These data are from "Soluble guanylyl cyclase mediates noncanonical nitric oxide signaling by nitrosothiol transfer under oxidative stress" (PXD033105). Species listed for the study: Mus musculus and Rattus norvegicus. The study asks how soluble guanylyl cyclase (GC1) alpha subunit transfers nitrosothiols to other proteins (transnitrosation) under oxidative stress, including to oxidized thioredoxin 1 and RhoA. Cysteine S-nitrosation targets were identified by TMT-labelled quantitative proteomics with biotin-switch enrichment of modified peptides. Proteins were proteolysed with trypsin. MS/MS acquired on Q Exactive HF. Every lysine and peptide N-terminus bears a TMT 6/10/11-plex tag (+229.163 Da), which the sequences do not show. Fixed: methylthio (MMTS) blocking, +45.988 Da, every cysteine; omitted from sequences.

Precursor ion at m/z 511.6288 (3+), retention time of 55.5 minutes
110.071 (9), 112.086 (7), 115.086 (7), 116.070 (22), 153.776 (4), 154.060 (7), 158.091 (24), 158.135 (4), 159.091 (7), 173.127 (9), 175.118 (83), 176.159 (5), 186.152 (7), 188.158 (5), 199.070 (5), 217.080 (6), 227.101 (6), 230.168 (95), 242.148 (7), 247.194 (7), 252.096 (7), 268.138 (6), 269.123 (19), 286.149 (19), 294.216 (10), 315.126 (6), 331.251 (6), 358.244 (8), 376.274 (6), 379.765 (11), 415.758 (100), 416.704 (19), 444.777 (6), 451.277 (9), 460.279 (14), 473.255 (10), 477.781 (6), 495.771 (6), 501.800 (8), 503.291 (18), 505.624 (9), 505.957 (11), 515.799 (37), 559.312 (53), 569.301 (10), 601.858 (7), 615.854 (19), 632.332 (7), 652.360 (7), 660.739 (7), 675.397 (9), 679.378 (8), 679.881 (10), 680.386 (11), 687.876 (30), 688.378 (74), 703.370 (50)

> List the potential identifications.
{"KQDAESLQR": "99%"}

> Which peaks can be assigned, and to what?
175.118 y1
503.291 y4
632.332 y5
703.370 y6
294.216 b1++
358.244 b2++
415.758 b3++
451.277 b4++
515.799 b5++
559.312 b6++
615.854 b7++
679.881 b8++
158.091 y1-NH3
286.149 y2-NH3
505.624 prec-H2O+++
505.957 prec-NH3+++
199.070 internal ES-H2O
217.080 internal ES
242.148 internal LQ
315.126 internal QDA
112.086 imm. R-NH3
230.168 whole tag
680.386 b8++ iso1

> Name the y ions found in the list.
y1, y4, y5 and y6.

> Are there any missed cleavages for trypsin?
1: after K1.